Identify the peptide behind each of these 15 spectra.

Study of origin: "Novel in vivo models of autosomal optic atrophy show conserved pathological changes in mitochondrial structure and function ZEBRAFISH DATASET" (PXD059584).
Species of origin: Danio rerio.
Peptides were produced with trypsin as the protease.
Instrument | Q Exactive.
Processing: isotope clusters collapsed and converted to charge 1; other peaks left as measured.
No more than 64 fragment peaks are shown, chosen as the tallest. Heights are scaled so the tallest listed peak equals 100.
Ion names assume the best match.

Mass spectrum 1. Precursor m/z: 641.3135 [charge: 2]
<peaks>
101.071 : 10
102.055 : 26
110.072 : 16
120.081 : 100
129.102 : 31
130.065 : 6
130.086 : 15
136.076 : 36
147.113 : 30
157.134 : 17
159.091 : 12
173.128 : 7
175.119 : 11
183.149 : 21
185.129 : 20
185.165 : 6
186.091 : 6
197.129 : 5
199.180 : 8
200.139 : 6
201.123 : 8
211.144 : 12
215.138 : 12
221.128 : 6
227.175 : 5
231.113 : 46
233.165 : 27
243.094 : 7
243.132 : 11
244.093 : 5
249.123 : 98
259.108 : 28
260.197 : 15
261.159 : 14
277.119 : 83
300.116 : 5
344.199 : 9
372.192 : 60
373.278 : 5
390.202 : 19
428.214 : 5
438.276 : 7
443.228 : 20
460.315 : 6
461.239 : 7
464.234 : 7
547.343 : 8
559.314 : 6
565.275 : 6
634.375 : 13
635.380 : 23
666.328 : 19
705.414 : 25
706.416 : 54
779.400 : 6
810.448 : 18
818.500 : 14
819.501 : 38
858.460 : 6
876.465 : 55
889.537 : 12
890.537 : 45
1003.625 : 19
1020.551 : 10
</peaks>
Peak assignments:
- y1 +K, 147.11
- y3 +WM, 464.23
- y4 +T, 565.28
- y5 +T, 666.33
- y7 +PL, 876.47
- b2 +EF, 277.12
- y1-18, 129.10
- y1-17, 130.09
- y7-18, 858.46
- b2-18, 259.11
- a1, 102.06
- a2, 249.12
- immonium F, 120.08
- immonium W, 159.09
Proposed sequence: EFEPLTTWMK
Estimated probability: 0.99
Alternative assignments: -
Elemental formula: C60H88N12O17S

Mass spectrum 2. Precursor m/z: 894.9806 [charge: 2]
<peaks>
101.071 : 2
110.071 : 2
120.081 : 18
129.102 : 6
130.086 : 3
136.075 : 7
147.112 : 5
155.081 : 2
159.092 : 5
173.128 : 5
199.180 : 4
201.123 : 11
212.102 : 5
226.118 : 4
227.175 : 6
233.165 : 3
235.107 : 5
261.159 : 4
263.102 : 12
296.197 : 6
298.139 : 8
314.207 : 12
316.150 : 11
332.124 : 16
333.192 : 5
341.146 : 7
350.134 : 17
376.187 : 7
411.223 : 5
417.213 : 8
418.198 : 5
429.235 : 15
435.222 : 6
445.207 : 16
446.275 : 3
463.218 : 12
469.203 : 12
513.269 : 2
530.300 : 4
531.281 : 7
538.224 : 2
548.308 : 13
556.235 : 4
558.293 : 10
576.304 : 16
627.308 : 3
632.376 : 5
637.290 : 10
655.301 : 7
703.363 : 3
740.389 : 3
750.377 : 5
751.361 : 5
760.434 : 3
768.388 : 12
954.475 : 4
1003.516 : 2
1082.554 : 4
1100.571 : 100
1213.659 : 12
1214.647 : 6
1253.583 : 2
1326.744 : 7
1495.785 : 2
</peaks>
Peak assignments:
- y1 +K, 147.11
- y2 +W, 333.19
- y3 +L, 446.28
- y5 +SV, 632.38
- y6 +Q, 760.43
- y8 +NE, 1003.52
- y9 +P, 1100.57
- y10 +I, 1213.66
- y11 +L, 1326.74
- b2 +FD, 263.10
- b3 +S, 350.13
- b4 +L, 463.22
- b5 +L, 576.30
- y1-18, 129.10
- y1-17, 130.09
- y9-18, 1082.55
- b3-18, 332.12
- b4-18, 445.21
- b5-18, 558.29
- a2, 235.11
- a4, 435.22
- a5, 548.31
- int SL-28, 173.13
- int LL-28, 199.18
- int SL, 201.12
- int PN, 212.10
- int LL, 227.18
- int SLL-18, 296.20
- int DSL-18, 298.14
- int SLL, 314.21
- int DSL, 316.15
- int PNE, 341.15
- int DSLL, 429.24
- int PNEQ, 469.20
- int PNEQS, 556.24
- int PNEQSV, 655.30
- immonium Q, 101.07
- immonium F, 120.08
- immonium W, 159.09
Proposed sequence: FDSLLIPNEQSVLWK
Estimated probability: 0.99
Alternative assignments: -
Elemental formula: C84H129N19O24

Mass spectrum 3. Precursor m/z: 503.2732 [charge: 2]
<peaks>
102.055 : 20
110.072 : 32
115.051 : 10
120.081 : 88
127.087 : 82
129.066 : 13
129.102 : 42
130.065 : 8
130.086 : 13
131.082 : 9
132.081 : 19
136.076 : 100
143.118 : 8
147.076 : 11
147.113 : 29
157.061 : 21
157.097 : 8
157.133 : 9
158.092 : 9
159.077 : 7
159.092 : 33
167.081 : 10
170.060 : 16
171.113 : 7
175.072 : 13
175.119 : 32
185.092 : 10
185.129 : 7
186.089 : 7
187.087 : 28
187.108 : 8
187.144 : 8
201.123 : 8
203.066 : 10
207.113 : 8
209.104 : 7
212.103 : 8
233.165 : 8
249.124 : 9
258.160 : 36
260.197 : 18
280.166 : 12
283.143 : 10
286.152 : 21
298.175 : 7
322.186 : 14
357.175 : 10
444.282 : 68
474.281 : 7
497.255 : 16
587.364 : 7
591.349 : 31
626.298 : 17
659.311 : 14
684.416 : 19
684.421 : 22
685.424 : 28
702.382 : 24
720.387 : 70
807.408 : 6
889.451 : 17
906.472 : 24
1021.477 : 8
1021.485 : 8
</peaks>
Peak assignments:
- y1 +K, 147.11
- y2 +L, 260.20
- y4 +PS, 444.28
- y5 +F, 591.35
- y6 +E, 720.39
- y7 +W, 906.47
- b2 +VW, 286.15
- y1-18, 129.10
- y1-17, 130.09
- y6-18, 702.38
- y7-17, 889.45
- a2, 258.16
- int PSL-18, 280.17
- int PSL, 298.18
- immonium E, 102.06
- immonium F, 120.08
- immonium W, 159.09
Proposed sequence: VWEFPSLK
Estimated probability: 0.99
Alternative assignments: -
Elemental formula: C50H72N10O12

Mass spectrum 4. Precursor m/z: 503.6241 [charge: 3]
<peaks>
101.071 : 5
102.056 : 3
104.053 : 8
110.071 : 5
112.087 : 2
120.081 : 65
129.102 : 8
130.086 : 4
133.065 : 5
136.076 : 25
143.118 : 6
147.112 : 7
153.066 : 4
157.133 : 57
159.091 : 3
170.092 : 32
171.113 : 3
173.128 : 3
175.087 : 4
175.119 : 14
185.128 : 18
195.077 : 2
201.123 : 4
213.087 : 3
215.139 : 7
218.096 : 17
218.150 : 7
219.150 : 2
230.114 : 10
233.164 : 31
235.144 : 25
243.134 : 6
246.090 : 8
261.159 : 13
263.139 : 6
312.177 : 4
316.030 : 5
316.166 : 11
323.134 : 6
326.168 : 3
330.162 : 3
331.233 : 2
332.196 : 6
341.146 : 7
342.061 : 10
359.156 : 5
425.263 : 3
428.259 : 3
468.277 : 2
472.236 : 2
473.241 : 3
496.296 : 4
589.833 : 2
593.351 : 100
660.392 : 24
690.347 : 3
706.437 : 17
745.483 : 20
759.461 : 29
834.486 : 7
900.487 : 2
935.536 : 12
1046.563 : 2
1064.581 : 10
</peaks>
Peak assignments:
- y1 +R, 175.12
- y2 +H, 312.18
- y3 +L, 425.26
- y4 +A, 496.30
- y5 +P, 593.35
- y6 +L, 706.44
- y7 +Q, 834.49
- y8 +T, 935.54
- y8^2, 468.28
- y9 +E, 1064.58
- b2 +AL, 185.13
- b3 +F, 332.20
- y9-18, 1046.56
- a2, 157.13
- int LE-28, 215.14
- int TQ, 230.11
- int LF-28, 233.16
- int LE, 243.13
- int LF, 261.16
- int ETQ-18, 341.15
- int ETQ, 359.16
- int LETQ, 472.24
- immonium Q, 101.07
- immonium E, 102.06
- immonium H, 110.07
- immonium R-17, 112.09
- immonium F, 120.08
Proposed sequence: ALFLETQLPALHR
Estimated probability: 0.99
Alternative assignments: -
Elemental formula: C70H113N19O18

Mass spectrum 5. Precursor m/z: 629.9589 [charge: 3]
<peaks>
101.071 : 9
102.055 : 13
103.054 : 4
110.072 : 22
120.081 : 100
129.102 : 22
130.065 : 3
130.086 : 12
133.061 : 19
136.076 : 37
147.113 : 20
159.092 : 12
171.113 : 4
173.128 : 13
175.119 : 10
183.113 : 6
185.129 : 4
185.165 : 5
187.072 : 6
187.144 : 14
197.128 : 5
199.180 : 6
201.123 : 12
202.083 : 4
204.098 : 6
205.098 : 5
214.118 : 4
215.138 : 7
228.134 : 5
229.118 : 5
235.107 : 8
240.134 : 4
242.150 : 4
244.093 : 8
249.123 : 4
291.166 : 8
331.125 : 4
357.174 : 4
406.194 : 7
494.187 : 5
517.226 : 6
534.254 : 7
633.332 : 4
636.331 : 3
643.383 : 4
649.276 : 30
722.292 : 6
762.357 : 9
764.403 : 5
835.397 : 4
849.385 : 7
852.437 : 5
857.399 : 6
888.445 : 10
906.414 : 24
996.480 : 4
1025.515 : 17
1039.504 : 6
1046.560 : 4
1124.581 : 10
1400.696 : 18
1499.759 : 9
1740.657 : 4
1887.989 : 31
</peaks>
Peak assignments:
- y1 +K, 147.11
- y3 +GS, 291.17
- y4 +D, 406.19
- y5 +Q, 534.25
- y6 +D, 649.28
- y7 +I, 762.36
- y8 +S, 849.39
- y9 +G, 906.41
- b4, 494.19
- b6 +ID, 722.29
- b7 +L, 835.40
- y1-18, 129.10
- y1-17, 130.09
- y5-17, 517.23
- int SI-28, 173.13
- int SI-18, 183.11
- int SI, 201.12
- int SN, 202.08
- int FG, 205.10
- int ID, 229.12
- int NE, 244.09
- int SNE, 331.13
- int NEI, 357.17
- immonium Q, 101.07
- immonium E, 102.06
- immonium F, 120.08
- immonium Y, 136.08
Proposed sequence: YSNEIDLFGSIDQDGSK
Estimated probability: 0.99
Alternative assignments: -
Elemental formula: C81H122N20O32

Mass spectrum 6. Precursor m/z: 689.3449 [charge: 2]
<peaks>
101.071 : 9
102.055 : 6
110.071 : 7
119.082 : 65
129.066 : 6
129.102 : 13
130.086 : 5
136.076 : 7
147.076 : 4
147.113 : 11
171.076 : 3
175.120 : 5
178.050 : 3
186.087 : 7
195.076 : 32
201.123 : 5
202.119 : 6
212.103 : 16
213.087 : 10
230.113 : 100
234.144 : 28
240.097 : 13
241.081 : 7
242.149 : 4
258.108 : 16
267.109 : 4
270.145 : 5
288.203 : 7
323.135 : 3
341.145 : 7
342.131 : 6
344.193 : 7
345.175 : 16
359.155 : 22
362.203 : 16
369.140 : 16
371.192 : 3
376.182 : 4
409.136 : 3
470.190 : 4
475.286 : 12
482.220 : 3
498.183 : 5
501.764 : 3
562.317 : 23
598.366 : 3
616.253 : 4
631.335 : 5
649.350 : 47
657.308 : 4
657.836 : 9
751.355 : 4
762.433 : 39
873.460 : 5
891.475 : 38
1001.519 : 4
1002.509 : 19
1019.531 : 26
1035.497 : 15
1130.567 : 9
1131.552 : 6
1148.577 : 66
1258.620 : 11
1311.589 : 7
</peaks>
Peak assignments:
- y1 +K, 147.11
- y2 +S, 234.14
- y3 +Q, 362.20
- y4 +L, 475.29
- y5 +S, 562.32
- y6 +S, 649.35
- y7 +L, 762.43
- y8 +E, 891.48
- y9 +Q, 1019.53
- y10 +E, 1148.58
- b2 +TQ, 230.11
- b3 +E, 359.16
- b5 +QE, 616.25
- y1-18, 129.10
- y1-17, 130.09
- y3-18, 344.19
- y3-17, 345.18
- y6-18, 631.34
- y8-18, 873.46
- y9-18, 1001.52
- y9-17, 1002.51
- y10-18, 1130.57
- y10-17, 1131.55
- y11-18, 1258.62
- b2-18, 212.10
- b2-17, 213.09
- b3-18, 341.15
- b3-17, 342.13
- b4-17, 470.19
- a2, 202.12
- int LS, 201.12
- int QE-18, 240.10
- int LQ, 242.15
- int QE, 258.11
- int QEL, 371.19
- immonium Q, 101.07
- immonium E, 102.06
Proposed sequence: TQEQELSSLQSK
Estimated probability: 0.99
Alternative assignments: -
Elemental formula: C56H96N16O24

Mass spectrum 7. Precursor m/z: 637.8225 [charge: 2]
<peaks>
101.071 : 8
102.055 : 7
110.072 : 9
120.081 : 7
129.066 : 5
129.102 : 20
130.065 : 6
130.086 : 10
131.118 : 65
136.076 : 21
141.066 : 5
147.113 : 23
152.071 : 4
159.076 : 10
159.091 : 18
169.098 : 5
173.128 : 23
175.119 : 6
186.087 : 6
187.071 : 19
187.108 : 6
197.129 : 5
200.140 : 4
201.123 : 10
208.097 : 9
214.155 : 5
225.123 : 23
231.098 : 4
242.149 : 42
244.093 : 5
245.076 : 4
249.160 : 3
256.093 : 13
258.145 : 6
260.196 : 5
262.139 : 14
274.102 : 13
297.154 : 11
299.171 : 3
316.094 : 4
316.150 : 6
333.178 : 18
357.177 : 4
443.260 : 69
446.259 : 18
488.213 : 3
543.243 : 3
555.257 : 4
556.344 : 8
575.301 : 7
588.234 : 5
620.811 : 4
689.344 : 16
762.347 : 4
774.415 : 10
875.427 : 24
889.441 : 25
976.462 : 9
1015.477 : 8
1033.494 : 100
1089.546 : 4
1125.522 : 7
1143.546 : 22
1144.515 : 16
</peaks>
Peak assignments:
- y1 +K, 147.11
- y2 +D, 262.14
- y3 +A, 333.18
- y4 +L, 446.26
- y5 +E, 575.30
- y6 +N, 689.34
- y7 +W, 875.43
- y8 +T, 976.46
- y9 +G, 1033.49
- b2 +LQ, 242.15
- b3 +G, 299.17
- y1-18, 129.10
- y1-17, 130.09
- y3-17, 316.15
- y9-18, 1015.48
- y10-18, 1143.55
- y10-17, 1144.52
- b2-17, 225.12
- a2, 214.16
- int GT-18, 141.07
- int GT, 159.08
- int QG, 186.09
- int AD, 187.07
- int NE, 244.09
- int NEL, 357.18
- immonium Q, 101.07
- immonium E, 102.06
- immonium W, 159.09
Proposed sequence: LQGTWNELADK
Estimated probability: 0.99
Alternative assignments: -
Elemental formula: C56H87N15O19

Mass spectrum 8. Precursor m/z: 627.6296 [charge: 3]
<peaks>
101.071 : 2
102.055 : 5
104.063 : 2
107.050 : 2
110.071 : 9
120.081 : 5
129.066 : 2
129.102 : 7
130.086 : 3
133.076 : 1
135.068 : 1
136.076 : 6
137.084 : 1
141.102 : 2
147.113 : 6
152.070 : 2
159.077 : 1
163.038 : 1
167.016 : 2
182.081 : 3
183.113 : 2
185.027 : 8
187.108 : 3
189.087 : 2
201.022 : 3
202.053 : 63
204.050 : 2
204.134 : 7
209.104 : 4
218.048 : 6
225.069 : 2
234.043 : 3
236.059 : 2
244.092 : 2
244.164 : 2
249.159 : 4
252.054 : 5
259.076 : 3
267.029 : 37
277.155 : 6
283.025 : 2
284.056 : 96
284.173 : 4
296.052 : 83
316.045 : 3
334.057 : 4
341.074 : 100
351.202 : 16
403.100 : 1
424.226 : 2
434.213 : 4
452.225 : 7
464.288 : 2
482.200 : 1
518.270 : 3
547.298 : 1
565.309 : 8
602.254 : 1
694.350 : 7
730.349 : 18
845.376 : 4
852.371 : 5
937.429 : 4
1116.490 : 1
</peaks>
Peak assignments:
- y1 +K, 147.11
- y2 +H, 284.17
- y4 +SF, 518.27
- y6 +PD, 730.35
- y7 +D, 845.38
- y10 +GDV, 1116.49
- b2 +HA, 209.10
- b5 +GSV, 452.23
- b6 +I, 565.31
- b7 +E, 694.35
- b10 +AGD, 937.43
- y1-18, 129.10
- y1-17, 130.09
- b5-18, 434.21
- b6-18, 547.30
- a5, 424.23
- immonium E, 102.06
- immonium H, 110.07
- immonium F, 120.08
Proposed sequence: HAGSVIEAGDVDPDSFHK
Estimated probability: 0.90
Alternative assignments: -
Elemental formula: C81H121N23O29

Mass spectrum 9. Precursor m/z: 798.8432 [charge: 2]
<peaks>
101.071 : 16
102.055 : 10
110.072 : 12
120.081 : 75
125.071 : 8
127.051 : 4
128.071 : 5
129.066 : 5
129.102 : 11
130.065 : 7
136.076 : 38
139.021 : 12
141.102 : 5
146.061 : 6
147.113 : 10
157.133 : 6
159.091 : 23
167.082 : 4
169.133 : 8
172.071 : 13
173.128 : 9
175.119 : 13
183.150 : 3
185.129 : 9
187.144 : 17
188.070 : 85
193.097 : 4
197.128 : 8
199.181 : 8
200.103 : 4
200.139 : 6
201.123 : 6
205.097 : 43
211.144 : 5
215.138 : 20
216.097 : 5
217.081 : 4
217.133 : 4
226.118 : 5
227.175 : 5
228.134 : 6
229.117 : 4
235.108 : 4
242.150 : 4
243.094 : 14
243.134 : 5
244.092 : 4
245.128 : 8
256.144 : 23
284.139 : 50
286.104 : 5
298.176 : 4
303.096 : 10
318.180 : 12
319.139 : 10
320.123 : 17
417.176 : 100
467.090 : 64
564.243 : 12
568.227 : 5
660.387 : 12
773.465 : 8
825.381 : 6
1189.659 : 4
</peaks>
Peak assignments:
- y1 +W, 205.10
- y2 +I, 318.18
- b2 +GN, 172.07
- b3 +F, 319.14
- immonium F, 120.08
- immonium Y, 136.08
- immonium W, 159.09
Proposed sequence: GNFFM[Oxidation]GGSSGGYTIW
Estimated probability: 0.90
Alternative assignments: -
Elemental formula: C73H97N17O22S

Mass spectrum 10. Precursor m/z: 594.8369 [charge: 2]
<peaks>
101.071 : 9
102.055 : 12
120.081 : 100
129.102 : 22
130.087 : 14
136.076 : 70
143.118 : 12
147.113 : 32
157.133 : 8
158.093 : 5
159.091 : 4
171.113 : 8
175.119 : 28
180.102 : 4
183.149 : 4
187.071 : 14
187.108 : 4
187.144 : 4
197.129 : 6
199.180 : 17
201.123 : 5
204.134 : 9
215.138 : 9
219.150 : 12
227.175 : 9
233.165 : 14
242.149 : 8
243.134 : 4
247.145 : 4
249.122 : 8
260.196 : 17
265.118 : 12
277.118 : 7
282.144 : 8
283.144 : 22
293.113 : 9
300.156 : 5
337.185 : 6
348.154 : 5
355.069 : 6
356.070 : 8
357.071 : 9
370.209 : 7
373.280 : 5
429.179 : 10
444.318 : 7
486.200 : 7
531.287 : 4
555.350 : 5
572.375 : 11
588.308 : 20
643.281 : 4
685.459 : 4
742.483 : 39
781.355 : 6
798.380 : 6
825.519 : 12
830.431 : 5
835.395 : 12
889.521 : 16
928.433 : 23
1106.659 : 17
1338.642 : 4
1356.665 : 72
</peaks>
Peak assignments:
- y1 +K, 147.11
- y2 +L, 260.20
- y3 +L, 373.28
- y4 +A, 444.32
- y5 +Q, 572.38
- y6 +L, 685.46
- y7 +G, 742.48
- y8 +M[Oxidation], 889.52
- b2 +EG, 187.07
- b3 +L, 300.16
- y1-18, 129.10
- y1-17, 130.09
- y5-17, 555.35
- y8-64, 825.52
- b3-18, 282.14
- b4-18, 429.18
- b5-18, 486.20
- b8-18, 798.38
- a1, 102.06
- int GLQA, 370.21
- immonium Q, 101.07
Proposed sequence: EGLM[Oxidation]GLQALLK
Estimated probability: 0.99
Alternative assignments: -
Elemental formula: C52H93N13O16S

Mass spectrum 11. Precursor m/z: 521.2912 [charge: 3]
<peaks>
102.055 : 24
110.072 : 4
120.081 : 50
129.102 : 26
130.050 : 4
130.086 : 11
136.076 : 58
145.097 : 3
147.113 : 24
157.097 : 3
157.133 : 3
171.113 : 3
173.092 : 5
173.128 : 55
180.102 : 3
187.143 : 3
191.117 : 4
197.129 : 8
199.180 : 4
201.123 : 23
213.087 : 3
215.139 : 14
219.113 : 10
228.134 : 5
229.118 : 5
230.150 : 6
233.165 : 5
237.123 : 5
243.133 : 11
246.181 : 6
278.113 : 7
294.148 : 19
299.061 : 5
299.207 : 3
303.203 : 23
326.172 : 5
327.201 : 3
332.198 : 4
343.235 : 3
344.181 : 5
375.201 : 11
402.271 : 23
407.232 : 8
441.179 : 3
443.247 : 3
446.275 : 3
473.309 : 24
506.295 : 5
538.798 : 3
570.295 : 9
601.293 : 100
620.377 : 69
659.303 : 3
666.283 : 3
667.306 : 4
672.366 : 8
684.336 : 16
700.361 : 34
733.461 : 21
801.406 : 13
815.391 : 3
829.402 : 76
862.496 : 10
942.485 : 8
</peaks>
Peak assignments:
- y1 +K, 147.11
- y2 +V, 246.18
- y3 +G, 303.20
- y4 +V, 402.27
- y5 +A, 473.31
- y6 +F, 620.38
- y7 +I, 733.46
- y8 +E, 862.50
- y10^2 +DV, 538.80
- b5, 601.29
- b6 +V, 700.36
- b7 +E, 829.40
- b8 +I, 942.49
- y1-18, 129.10
- y1-17, 130.09
- a6, 672.37
- a7, 801.41
- int VG, 157.10
- int AV, 171.11
- int FA-28, 191.12
- int VE-28, 201.12
- int EI-28, 215.14
- int FA, 219.11
- int AVG, 228.13
- int VE, 229.12
- int EI, 243.13
- int AVGV, 327.20
- int IFA, 332.20
- int FAVG, 375.20
- immonium E, 102.06
- immonium F, 120.08
Proposed sequence: LRDTDVEIFAVGVK
Estimated probability: 0.99
Alternative assignments: -
Elemental formula: C70H116N18O22

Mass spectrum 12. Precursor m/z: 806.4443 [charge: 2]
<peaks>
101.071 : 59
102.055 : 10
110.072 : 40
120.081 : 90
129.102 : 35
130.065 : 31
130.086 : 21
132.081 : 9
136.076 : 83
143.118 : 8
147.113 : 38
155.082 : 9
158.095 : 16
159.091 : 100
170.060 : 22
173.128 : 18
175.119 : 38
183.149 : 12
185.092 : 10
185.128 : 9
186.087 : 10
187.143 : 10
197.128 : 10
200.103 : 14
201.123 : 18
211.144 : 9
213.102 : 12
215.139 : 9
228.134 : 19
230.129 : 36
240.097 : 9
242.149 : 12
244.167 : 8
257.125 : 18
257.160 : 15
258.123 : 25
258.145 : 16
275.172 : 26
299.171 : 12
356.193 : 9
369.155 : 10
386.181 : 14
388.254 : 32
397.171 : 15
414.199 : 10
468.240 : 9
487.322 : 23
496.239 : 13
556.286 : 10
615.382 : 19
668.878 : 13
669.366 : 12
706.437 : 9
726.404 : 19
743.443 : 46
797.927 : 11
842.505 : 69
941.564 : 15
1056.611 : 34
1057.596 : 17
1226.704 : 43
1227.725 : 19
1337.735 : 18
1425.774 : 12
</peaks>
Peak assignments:
- y1 +K, 147.11
- y2 +Q, 275.17
- y3 +I, 388.25
- y4 +V, 487.32
- y5 +Q, 615.38
- y6 +Q, 743.44
- y7 +V, 842.51
- y8 +V, 941.56
- y9 +D, 1056.61
- y11 +GL, 1226.70
- b2 +WA, 258.12
- b3 +Q, 386.18
- b5 +GL, 556.29
- b12, 1337.74
- y1-18, 129.10
- y1-17, 130.09
- y2-18, 257.16
- y2-17, 258.15
- y6-17, 726.40
- y12-18^2, 668.88
- y12-17^2, 669.37
- b3-17, 369.16
- a2, 230.13
- precursor-17^2, 797.93
- int QG, 186.09
- int AQ, 200.10
- int VQ, 228.13
- int IQ, 242.15
- int QQ, 257.13
- int QGL, 299.17
- int VQQ, 356.19
- int QGLD, 414.20
- immonium Q, 101.07
- immonium W, 159.09
Proposed sequence: WAQGLDVVQQVIQK
Estimated probability: 0.99
Alternative assignments: -
Elemental formula: C73H118N20O21

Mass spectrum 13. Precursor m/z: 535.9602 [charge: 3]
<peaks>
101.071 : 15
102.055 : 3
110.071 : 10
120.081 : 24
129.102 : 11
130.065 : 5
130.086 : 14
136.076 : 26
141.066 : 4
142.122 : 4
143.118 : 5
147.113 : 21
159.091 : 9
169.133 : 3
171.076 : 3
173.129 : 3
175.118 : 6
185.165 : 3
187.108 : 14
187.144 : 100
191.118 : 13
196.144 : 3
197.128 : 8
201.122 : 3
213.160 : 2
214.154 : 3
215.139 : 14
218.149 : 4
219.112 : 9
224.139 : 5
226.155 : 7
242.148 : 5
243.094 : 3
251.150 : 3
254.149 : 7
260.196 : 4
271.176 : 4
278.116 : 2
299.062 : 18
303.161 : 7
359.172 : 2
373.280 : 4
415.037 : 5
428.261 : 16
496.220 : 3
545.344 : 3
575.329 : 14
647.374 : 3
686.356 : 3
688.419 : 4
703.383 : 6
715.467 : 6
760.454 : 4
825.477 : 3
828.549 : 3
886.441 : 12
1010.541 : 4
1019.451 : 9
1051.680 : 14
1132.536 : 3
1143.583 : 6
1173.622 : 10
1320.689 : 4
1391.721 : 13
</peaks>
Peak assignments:
- y1 +K, 147.11
- y2 +I, 260.20
- y3 +L, 373.28
- y3^2, 187.14
- y6 +SLD, 688.42
- y7 +H, 825.48
- y10 +YNA, 1173.62
- y11 +F, 1320.69
- y12 +A, 1391.72
- b2 +TI, 215.14
- y1-18, 129.10
- y1-17, 130.09
- b2-18, 197.13
- int SL-28, 173.13
- int AF-28, 191.12
- int SL, 201.12
- int AF, 219.11
- int AFYN, 496.22
- immonium H, 110.07
- immonium F, 120.08
- immonium Y, 136.08
Proposed sequence: TIAFYNAHSLDLIK
Estimated probability: 0.99
Alternative assignments: -
Elemental formula: C75H116N18O21

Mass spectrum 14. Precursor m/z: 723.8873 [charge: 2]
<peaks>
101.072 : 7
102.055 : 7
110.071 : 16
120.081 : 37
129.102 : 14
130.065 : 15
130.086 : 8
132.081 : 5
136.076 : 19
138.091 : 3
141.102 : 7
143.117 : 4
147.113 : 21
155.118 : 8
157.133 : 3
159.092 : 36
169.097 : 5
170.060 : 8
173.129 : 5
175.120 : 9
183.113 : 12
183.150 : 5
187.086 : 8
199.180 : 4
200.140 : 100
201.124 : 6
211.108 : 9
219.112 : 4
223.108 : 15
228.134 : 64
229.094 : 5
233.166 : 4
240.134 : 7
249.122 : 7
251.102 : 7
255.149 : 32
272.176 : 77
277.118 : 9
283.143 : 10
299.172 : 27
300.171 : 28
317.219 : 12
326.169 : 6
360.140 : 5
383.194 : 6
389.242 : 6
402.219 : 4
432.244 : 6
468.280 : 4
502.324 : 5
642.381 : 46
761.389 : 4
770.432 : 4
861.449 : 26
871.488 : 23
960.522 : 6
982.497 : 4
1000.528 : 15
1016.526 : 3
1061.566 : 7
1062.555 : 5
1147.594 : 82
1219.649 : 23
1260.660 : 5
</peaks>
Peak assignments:
- y1 +K, 147.11
- y3 +GI, 317.22
- y4 +D, 432.24
- y6 +PL, 642.38
- y7 +Q, 770.43
- y8 +T, 871.49
- y9 +E, 1000.53
- y10 +F, 1147.59
- y11 +L, 1260.66
- b2 +WL, 300.17
- y1-18, 129.10
- y1-17, 130.09
- a2, 272.18
- int FE-28, 249.12
- int FE, 277.12
- int PLD, 326.17
- int PLDG, 383.19
- immonium Q, 101.07
- immonium E, 102.06
- immonium F, 120.08
- immonium W, 159.09
Proposed sequence: WLFETQPLDGIK
Estimated probability: 0.99
Alternative assignments: -
Elemental formula: C69H103N15O19

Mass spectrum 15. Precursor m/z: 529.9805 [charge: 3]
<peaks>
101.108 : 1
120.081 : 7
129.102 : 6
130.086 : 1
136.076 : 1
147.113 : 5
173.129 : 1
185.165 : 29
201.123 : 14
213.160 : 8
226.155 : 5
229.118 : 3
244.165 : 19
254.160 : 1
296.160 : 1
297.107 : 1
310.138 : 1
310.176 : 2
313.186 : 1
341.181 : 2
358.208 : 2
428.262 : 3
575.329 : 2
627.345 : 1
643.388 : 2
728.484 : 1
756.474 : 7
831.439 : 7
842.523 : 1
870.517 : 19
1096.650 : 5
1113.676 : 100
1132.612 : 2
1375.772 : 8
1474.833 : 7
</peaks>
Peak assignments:
- y1 +K, 147.11
- y2 +P, 244.17
- y3 +N, 358.21
- y9, 1113.68
- y11 +FD, 1375.77
- y12 +V, 1474.83
- b2 +IV, 213.16
- y1-18, 129.10
- y1-17, 130.09
- y2-18, 226.16
- y3-17, 341.18
- y9-17, 1096.65
- a2, 185.17
- int PR, 254.16
- int PRYLL, 643.39
- int PRYLLL, 756.47
- immonium K, 101.11
- immonium F, 120.08
- immonium Y, 136.08
Proposed sequence: IVFDPRYLLLNPK
Estimated probability: 0.99
Alternative assignments: -
Elemental formula: C77H122N18O18